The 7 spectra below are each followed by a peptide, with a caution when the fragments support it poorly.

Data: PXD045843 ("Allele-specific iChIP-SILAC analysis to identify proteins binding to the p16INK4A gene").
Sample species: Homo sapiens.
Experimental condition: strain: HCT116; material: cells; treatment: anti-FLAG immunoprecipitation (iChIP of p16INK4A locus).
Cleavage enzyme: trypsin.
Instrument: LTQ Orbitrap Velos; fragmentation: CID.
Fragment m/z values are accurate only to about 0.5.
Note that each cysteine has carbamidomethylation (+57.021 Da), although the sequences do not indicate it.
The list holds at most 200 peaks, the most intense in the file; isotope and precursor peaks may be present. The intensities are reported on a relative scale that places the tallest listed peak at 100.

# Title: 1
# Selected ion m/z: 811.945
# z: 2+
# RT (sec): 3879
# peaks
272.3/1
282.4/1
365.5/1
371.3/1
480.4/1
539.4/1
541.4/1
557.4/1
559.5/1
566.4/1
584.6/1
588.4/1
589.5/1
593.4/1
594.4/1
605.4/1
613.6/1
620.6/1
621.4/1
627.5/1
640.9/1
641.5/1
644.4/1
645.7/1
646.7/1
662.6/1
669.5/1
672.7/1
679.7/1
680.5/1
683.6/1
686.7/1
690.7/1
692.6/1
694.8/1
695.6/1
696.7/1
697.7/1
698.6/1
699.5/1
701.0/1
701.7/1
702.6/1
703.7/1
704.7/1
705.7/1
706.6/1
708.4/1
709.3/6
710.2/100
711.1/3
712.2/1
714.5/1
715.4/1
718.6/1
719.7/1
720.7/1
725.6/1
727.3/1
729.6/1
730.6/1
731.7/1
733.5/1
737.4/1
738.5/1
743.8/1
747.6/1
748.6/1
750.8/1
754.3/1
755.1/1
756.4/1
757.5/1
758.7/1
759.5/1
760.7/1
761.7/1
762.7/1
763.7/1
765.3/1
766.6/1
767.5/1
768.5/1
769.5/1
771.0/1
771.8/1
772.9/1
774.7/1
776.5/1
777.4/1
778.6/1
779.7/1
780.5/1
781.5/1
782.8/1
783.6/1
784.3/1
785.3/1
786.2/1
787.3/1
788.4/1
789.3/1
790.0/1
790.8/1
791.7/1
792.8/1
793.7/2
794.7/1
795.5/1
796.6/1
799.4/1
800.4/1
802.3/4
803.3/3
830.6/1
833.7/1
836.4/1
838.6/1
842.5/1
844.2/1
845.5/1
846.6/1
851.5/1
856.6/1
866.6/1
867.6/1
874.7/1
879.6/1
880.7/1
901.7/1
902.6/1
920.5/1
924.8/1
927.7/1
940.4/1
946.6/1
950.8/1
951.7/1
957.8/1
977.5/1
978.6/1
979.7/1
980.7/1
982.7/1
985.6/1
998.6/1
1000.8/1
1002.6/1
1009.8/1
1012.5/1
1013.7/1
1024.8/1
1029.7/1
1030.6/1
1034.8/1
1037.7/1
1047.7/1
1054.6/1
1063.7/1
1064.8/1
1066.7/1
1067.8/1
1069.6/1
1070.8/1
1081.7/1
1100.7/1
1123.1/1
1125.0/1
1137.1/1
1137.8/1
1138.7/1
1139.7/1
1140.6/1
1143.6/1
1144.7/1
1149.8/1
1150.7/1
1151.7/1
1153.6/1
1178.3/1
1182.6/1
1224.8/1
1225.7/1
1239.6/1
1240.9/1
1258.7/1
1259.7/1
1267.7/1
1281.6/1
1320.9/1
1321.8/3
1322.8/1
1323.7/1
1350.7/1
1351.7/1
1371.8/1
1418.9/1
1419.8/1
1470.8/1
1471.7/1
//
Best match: GFPPSASLCLLDLVK[Label:13C(6)] (0.75)
Peak annotations: y13^2 at 710.2, y12 at 1321.8, y12 13C at 1322.8

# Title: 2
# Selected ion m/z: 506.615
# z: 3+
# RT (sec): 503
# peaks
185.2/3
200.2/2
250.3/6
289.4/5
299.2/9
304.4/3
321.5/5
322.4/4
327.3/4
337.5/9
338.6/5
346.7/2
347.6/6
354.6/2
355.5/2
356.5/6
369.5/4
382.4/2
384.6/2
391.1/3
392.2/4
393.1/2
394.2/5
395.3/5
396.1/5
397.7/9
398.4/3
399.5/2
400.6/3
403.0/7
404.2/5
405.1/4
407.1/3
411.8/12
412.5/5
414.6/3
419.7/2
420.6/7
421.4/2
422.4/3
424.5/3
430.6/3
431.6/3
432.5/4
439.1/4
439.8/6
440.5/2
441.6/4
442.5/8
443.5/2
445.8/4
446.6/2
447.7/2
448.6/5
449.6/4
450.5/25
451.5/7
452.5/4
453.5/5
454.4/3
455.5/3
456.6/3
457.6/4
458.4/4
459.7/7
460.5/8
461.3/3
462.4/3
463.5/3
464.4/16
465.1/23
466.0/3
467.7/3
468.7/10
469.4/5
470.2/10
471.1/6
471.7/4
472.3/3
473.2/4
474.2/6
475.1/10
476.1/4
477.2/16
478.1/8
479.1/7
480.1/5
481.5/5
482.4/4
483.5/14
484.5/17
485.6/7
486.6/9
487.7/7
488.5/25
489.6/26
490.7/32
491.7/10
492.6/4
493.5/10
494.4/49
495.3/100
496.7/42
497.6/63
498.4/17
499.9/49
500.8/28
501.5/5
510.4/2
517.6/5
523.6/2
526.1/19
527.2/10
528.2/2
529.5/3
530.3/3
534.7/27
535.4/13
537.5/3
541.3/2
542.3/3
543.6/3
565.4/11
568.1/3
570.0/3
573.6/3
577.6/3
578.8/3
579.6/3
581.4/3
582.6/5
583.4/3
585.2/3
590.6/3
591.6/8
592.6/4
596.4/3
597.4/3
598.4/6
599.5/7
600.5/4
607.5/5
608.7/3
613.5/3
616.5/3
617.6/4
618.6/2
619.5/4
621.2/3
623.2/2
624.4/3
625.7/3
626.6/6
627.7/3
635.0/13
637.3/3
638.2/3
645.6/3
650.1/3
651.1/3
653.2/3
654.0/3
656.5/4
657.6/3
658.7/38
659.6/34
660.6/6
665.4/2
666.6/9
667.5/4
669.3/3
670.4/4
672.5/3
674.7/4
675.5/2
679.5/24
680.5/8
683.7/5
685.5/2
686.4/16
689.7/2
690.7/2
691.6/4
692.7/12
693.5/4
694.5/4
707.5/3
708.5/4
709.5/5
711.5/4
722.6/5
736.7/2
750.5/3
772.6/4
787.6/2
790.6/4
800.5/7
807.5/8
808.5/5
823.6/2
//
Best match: K[Label:13C(6)]K[Label:13C(6)]EEPSQNDISPK[Label:13C(6)] (0.99)
Peak annotations: y4 at 450.5, y4 13C at 451.5, b8^2 at 477.2, y9^2 at 496.7, b9^2 at 534.7, y5 at 565.4, b11^2 at 635.0, y6 at 679.5, y6 13C at 680.5, y12^2 at 692.7, y7 at 807.5, y7 13C at 808.5

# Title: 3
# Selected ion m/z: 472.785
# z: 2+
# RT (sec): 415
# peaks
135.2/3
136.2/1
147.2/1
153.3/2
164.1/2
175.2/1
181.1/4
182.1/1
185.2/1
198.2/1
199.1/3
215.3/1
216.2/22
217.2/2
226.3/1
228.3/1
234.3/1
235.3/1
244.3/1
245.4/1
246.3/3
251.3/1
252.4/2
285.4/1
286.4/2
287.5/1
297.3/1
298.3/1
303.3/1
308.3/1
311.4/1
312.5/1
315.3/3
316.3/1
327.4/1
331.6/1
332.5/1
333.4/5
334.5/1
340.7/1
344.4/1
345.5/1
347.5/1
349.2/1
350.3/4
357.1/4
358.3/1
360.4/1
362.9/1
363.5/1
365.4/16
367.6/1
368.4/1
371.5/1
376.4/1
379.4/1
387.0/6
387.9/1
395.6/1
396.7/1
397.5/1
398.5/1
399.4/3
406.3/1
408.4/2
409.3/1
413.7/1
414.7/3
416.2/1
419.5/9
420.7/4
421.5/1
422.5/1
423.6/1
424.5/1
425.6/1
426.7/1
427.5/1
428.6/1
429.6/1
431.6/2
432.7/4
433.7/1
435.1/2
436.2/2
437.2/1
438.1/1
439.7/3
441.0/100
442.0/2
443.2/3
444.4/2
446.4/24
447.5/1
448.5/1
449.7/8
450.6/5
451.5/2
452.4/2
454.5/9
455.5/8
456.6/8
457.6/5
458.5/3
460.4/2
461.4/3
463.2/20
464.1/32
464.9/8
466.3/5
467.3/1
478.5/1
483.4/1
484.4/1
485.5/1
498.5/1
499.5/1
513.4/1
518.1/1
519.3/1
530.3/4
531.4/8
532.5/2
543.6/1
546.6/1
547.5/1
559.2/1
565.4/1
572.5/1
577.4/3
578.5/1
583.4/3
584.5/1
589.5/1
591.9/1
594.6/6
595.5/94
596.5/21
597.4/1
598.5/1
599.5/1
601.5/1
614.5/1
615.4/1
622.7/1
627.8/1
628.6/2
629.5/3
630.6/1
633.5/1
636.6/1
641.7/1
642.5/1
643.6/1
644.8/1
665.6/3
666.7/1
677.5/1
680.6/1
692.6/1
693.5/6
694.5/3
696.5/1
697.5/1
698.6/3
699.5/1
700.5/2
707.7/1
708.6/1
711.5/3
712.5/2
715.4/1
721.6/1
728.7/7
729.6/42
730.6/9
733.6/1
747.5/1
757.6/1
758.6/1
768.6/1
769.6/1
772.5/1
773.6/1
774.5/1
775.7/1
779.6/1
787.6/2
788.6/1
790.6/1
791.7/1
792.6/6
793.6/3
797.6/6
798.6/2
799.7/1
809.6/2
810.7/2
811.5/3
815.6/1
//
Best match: SQK[Label:13C(6)]PVM[Oxidation]VK[Label:13C(6)] (0.99)
Peak annotations: b2-NH3 at 199.1, b2 at 216.2, y2 at 252.4, b3-NH3 at 333.4, b3 at 350.3, y6^2 at 365.4, y3 at 399.4, prec-H2O^2 at 464.1, y5-H2O at 577.4, y5-H2O 13C at 578.5, y5 at 595.5, y5 13C at 596.5, b6 at 693.5, b6 13C at 694.5, y6 at 729.6, y6 13C at 730.6, b7 at 792.6, b7 13C at 793.6

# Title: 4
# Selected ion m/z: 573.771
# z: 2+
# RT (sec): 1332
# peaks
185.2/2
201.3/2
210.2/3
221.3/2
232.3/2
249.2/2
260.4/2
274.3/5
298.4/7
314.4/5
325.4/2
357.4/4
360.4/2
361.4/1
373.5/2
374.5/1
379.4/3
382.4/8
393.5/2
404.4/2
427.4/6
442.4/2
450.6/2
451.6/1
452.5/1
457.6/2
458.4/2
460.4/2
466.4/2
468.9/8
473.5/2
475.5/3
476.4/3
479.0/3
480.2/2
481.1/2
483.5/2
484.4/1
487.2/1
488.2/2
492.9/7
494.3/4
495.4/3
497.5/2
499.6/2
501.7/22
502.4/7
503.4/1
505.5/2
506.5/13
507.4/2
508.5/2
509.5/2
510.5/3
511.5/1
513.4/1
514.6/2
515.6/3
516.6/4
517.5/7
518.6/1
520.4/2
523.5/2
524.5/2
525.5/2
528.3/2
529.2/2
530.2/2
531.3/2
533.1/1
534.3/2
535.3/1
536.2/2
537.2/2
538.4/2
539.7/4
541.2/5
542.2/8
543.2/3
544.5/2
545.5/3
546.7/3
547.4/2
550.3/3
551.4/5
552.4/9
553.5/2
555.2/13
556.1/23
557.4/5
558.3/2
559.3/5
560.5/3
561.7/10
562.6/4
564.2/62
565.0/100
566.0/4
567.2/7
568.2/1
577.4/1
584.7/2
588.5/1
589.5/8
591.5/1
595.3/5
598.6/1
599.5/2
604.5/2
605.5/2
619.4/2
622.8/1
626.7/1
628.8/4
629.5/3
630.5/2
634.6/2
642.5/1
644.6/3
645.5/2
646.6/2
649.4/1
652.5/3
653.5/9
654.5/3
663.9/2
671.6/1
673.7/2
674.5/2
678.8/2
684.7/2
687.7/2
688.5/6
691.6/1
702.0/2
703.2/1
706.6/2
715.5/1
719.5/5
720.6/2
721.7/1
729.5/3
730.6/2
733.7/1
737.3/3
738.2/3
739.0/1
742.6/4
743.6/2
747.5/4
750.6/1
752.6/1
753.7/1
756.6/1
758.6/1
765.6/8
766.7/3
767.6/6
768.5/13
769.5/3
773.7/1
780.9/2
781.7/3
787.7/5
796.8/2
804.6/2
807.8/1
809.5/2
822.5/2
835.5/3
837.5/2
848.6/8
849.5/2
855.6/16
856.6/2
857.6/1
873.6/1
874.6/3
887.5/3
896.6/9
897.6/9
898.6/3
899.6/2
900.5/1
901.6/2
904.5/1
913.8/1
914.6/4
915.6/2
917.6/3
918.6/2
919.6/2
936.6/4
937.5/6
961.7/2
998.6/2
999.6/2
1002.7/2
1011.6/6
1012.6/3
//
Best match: GSFSDTGLGDGK[Label:13C(6)] (0.99)
Peak annotations: y2 at 210.2, b3-H2O at 274.3, y3 at 325.4, b4 at 379.4, y4 at 382.4, b5-H2O at 476.4, b5 at 494.3, y10^2 at 501.7, y6 at 552.4, y6 13C at 553.5, prec-H2O^2 at 565.0, b6 at 595.3, b7 at 652.5, y7 at 653.5, y7 13C at 654.5, b8 at 765.6, b8 13C at 766.7, y8 at 768.5, y8 13C at 769.5, b9 at 822.5, y9 at 855.6, y9 13C at 856.6, b10 at 937.5, y10 at 1002.7

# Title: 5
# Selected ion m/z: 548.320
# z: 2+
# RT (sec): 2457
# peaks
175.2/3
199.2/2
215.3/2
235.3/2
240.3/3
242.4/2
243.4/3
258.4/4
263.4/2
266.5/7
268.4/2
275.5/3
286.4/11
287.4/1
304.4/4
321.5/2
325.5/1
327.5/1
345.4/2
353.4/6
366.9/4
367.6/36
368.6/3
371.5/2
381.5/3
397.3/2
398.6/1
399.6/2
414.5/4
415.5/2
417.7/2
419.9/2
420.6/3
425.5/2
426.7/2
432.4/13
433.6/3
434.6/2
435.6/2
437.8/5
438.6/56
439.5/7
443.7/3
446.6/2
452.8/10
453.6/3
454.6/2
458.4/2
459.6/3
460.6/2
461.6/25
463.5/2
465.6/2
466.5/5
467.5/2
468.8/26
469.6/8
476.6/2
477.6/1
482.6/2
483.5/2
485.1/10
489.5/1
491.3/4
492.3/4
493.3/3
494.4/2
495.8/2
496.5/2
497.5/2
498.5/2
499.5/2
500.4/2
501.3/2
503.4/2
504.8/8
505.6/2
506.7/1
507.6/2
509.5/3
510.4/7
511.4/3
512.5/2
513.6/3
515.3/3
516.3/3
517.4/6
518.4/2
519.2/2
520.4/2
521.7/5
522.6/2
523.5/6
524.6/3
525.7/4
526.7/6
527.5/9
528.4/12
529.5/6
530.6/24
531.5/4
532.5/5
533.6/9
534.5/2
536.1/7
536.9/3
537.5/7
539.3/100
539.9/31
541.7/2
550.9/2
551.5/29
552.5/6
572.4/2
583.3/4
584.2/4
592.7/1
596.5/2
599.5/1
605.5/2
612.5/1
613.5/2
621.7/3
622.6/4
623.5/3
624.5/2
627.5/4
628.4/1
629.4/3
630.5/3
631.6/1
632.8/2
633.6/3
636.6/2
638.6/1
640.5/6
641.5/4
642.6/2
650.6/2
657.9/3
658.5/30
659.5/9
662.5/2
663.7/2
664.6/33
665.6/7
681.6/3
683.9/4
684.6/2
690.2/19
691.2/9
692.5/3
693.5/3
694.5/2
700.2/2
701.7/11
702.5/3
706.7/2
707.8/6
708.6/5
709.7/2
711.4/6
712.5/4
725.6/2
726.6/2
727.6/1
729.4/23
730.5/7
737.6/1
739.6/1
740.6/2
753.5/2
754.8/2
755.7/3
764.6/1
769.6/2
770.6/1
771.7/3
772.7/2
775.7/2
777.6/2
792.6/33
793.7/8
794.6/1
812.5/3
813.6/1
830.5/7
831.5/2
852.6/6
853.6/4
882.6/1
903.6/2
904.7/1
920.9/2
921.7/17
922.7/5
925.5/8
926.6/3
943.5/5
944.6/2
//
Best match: SSEQILATLK[Label:13C(6)] (0.99)
Peak annotations: b2 at 175.2, y2 at 266.5, b3-H2O at 286.4, y3 at 367.6, y3 13C at 368.6, b4 at 432.4, b4 13C at 433.6, y4 at 438.6, y4 13C at 439.5, y8^2 at 461.6, y9^2 at 504.8, b5-H2O at 527.5, b5-NH3 at 528.4, b5-NH3 13C at 529.5, prec-H2O^2 at 539.3, y5 at 551.5, y5 13C at 552.5, b6-H2O at 640.5, b6 at 658.5, b6 13C at 659.5, y6 at 664.6, y6 13C at 665.6, b7 at 729.4, b7 13C at 730.5, y7 at 792.6, y7 13C at 793.7, b8-H2O at 812.5, b8 at 830.5, b8 13C at 831.5, y8 at 921.7, y8 13C at 922.7, b9-H2O at 925.5, b9 at 943.5, b9 13C at 944.6

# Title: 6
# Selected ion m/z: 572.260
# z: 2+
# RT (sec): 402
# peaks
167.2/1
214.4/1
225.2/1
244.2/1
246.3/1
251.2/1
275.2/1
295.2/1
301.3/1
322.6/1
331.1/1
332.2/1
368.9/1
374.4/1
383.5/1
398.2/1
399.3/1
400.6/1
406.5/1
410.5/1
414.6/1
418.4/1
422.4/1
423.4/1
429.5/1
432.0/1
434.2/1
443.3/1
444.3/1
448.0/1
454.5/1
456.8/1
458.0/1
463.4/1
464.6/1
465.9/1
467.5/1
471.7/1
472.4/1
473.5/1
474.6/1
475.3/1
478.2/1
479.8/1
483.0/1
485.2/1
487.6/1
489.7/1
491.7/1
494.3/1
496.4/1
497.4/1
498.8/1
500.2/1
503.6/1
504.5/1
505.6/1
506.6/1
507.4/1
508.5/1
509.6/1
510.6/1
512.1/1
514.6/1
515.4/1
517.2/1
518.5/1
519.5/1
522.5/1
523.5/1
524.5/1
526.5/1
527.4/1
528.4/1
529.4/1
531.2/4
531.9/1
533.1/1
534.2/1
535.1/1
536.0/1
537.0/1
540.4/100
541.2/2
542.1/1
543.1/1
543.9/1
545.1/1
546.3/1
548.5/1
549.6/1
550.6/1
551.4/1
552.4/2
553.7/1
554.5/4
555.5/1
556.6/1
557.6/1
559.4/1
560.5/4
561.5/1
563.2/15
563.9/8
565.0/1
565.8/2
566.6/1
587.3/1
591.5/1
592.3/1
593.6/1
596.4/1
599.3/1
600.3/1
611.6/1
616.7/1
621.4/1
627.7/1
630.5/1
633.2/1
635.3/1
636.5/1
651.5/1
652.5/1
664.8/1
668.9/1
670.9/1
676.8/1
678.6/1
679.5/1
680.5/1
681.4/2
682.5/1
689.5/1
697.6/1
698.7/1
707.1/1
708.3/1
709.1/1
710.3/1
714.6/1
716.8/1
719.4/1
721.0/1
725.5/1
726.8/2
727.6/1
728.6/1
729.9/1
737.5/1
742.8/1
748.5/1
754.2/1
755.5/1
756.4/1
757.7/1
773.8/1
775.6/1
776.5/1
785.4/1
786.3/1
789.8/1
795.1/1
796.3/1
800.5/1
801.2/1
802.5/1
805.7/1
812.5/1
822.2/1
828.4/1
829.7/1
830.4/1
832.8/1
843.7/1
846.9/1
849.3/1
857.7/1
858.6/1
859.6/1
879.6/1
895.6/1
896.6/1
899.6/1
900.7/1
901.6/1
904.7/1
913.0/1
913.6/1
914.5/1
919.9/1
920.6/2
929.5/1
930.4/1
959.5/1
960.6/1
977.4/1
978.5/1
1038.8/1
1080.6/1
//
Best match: R[Label:13C(6)15N(4)]QQEEM[Oxidation]MR[Label:13C(6)15N(4)] (0.25); alternatively R[Label:13C(6)15N(4)]QQEEMM[Oxidation]R[Label:13C(6)15N(4)] (0.20)
The peaks do not settle the modification site.
Peak annotations, taking the likeliest candidate: b4 at 552.4, prec-H2O^2 at 563.2, b5 at 681.4, b5 13C at 682.5

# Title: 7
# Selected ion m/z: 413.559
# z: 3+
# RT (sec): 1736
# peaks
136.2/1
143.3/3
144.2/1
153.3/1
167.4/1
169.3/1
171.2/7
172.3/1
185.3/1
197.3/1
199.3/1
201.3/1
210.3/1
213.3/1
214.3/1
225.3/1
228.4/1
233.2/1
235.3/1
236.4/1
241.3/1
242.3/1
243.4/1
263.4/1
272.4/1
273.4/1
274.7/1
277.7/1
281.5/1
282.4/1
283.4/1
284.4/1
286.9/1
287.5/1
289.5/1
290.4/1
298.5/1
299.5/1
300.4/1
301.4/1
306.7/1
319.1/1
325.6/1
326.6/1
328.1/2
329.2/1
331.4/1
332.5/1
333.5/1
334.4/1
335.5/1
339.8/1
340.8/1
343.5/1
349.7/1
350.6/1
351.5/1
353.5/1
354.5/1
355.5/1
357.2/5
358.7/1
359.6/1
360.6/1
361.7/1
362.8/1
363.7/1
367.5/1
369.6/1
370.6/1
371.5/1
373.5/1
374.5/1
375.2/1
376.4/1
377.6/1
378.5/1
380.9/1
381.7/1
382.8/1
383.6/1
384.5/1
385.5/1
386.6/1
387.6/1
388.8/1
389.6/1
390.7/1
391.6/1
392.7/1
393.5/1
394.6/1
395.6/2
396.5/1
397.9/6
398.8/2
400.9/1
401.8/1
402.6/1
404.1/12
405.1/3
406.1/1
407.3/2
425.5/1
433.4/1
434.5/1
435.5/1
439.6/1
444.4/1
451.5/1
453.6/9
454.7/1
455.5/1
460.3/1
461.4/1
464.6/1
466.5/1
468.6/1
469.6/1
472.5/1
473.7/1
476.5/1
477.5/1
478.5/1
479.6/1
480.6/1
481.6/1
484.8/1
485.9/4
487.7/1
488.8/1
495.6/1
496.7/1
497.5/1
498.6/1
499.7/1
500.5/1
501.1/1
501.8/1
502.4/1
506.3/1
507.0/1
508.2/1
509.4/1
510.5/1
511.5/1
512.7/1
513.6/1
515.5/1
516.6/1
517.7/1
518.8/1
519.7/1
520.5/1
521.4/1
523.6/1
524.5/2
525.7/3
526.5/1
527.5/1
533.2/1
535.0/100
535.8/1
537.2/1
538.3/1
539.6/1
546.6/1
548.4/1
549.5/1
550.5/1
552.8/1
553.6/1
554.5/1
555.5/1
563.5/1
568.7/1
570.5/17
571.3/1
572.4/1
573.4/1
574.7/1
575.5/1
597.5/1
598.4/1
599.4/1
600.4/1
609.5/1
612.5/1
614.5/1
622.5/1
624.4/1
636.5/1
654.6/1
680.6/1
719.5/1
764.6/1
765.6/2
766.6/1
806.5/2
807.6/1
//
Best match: VAYVSFGPHAGK[Label:13C(6)] (0.85)
Peak annotations: a2 at 143.3, b2 at 171.2, y10^3 at 357.2, y8^2 at 404.1, y9^2 at 453.6, y10^2 at 535.0, y11^2 at 570.5, y8 at 806.5, y8 13C at 807.6